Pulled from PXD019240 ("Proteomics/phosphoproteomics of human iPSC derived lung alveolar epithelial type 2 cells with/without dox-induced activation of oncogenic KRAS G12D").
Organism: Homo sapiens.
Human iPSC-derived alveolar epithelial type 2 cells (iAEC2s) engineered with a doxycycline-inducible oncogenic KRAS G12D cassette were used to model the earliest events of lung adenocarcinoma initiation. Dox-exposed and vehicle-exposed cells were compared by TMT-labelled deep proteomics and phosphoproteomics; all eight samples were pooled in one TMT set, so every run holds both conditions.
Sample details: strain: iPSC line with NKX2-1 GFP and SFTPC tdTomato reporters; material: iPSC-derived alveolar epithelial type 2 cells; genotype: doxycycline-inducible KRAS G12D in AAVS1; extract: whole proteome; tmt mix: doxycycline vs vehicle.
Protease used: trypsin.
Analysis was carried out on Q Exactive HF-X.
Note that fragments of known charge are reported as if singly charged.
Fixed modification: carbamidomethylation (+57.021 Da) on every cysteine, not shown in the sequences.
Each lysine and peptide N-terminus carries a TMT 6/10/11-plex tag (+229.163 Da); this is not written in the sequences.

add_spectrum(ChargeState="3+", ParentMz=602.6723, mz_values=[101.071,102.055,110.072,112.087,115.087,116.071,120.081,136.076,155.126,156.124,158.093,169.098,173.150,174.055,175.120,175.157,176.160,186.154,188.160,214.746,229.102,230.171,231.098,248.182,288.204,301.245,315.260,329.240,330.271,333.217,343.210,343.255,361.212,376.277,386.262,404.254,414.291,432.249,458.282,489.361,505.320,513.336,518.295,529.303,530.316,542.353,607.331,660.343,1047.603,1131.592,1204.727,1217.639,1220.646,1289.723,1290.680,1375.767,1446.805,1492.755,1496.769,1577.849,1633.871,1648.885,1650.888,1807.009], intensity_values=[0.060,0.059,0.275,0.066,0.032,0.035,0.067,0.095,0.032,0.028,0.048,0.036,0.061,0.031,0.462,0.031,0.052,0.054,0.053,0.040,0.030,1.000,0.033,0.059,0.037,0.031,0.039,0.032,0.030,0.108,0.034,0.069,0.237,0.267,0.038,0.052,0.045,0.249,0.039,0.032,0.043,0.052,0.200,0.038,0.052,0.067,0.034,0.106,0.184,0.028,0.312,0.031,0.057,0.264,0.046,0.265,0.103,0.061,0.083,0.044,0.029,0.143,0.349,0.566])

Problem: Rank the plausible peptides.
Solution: MAPMVGKDITER (0.99)

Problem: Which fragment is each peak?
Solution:
y1	175.120
y4	518.295
y7	1047.603
b1	361.212
b2	432.249
b3	529.303
b4	660.343
y1-NH3	158.093
a1	333.217
a2	404.254
internal GKD	530.316
Imm-E	102.055
Imm-R-NH3	112.087
intact tag	230.171

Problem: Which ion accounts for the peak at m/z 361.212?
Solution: At m/z 361.212 the ion is b1, which denotes the first residue (M), charge 1+.

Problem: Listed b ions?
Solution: b1, b2, b3 and b4.

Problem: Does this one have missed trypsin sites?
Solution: Number missed: 1, directly after K7.